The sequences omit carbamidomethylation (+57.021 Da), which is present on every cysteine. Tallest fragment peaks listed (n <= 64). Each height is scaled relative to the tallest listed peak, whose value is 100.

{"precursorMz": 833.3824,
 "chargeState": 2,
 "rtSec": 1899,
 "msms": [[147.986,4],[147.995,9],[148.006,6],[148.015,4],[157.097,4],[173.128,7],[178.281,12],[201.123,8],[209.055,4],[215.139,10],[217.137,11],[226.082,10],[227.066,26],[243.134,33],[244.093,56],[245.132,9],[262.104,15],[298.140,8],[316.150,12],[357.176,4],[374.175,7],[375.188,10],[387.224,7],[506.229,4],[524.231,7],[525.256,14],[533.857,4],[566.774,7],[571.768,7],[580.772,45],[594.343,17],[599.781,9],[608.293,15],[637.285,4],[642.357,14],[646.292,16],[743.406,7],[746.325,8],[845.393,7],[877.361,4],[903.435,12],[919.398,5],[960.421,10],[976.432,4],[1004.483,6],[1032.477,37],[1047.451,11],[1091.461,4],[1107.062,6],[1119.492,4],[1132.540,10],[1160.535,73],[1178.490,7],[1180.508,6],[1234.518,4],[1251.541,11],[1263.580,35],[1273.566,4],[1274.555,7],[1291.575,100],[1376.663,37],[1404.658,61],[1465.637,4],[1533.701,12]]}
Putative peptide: LSDVARTCEQMLEN
Estimated confidence: 50%
Also possible: ISDVARTCEQMLEN (confidence 50%)
The I/L forms fit the peaks equally well.
Peak assignments (top candidate): y2 262.104, y3 375.188, y4 506.229, y9 1180.508, y10 1251.541, y12 1465.637, b2 201.123, b3 316.150, b6 642.357, b7 743.406, b8 903.435, b9 1032.477, b10 1160.535, b10^2 580.772, b11 1291.575, b11^2 646.292, b12 1404.658, b13 1533.701, y2-18 244.093, y3-18 357.176, y10-17 1234.518, b3-18 298.140, b10-18^2 571.768, b11-18 1273.566, b11-17 1274.555, b11-18^2 637.285, a2 173.128, a9 1004.483, a10 1132.540, a11 1263.580, a12 1376.663, int LE-28 215.139, int ML-28 217.137, int LE 243.134, int ML 245.132, int MLE 374.175

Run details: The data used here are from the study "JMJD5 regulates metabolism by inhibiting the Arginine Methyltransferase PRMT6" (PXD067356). Species in the dataset: Homo sapiens and Mus musculus. The sample: genotype: JMJD5 catalytically dead mutant. For digestion, trypsin was used. MS/MS on Orbitrap Fusion Lumos, fragmentation by HCD.